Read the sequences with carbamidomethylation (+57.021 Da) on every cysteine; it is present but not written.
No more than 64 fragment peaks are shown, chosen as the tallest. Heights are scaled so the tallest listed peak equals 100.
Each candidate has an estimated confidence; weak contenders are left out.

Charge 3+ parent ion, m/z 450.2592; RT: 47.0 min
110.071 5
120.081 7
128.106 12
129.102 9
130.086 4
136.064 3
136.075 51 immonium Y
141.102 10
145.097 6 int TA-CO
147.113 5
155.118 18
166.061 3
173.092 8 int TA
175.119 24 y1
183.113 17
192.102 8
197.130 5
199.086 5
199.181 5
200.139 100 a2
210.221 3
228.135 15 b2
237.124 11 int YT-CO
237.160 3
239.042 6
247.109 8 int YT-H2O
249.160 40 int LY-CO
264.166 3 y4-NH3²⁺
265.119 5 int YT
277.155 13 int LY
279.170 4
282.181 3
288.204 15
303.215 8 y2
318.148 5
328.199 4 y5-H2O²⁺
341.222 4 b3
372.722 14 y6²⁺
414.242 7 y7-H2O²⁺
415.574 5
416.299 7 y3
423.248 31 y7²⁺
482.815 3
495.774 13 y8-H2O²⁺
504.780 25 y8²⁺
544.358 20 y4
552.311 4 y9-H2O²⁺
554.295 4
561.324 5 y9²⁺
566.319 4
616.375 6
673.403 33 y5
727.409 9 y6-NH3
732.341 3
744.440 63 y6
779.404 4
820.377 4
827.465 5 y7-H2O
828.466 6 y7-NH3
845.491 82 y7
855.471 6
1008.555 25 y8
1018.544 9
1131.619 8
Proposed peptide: NILYTAEQLKR - firm, 99%
Formula: C60H101N17O18 | Precursor error: +3.5 ppm | Share of listed intensity explained: 75% | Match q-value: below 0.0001 | Source protein: IMC sub-compartment protein ISP2 (ISP2, A0A125YYN0) | Protein's organism: Toxoplasma gondii | Stretches of unproven order: N1-I2

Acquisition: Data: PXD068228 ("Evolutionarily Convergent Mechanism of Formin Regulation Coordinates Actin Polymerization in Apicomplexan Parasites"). Sample species: Toxoplasma gondii ME49. Experimental condition: strain: ME49; extract: in-gel tryptic digest. Protein digestion was performed with trypsin. Instrument | Orbitrap Eclipse.